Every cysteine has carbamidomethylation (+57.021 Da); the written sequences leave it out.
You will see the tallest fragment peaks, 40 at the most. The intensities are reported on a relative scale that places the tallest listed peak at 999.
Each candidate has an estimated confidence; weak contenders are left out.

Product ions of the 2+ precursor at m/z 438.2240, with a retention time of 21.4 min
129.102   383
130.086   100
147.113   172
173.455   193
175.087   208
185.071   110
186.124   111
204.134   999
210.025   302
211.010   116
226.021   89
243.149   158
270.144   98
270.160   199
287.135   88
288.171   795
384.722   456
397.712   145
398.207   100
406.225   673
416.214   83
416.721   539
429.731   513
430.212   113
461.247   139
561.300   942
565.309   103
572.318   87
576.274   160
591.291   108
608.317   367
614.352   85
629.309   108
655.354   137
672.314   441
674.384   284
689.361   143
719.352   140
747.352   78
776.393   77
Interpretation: [Carbamyl]-LM[Oxidation]RPDGK [very likely]
Calculated mass: 874.4331 Da | Precursor mass error: +0.4 ppm | Explained intensity: 38% | Cleavages seen: 5 of 6 | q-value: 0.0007 | Source protein: Hydrogenase, group 3, VhuA subunit (cbdbA597, A0A916KM26) | Measured neutral mass: 874.433 Da | Order not shown by the fragments: P4-D5
Ions assigned:
147.113,y_1
204.134,y_2
416.214,y_4
572.318,y_5
719.352,y_6
672.314,b_5
130.086,y_1-NH3
186.124,y_2-H2O
398.207,y_4-H2O
655.354,y_6-CH4SO
270.144,b_4-H2O++
608.317,b_5-CH4SO
129.102,a_1
406.225,prec-CH4SO++

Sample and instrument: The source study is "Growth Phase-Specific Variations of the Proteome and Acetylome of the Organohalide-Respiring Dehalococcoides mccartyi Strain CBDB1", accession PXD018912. Organism: Dehalococcoides mccartyi CBDB1. Digestion of the proteins employed trypsin.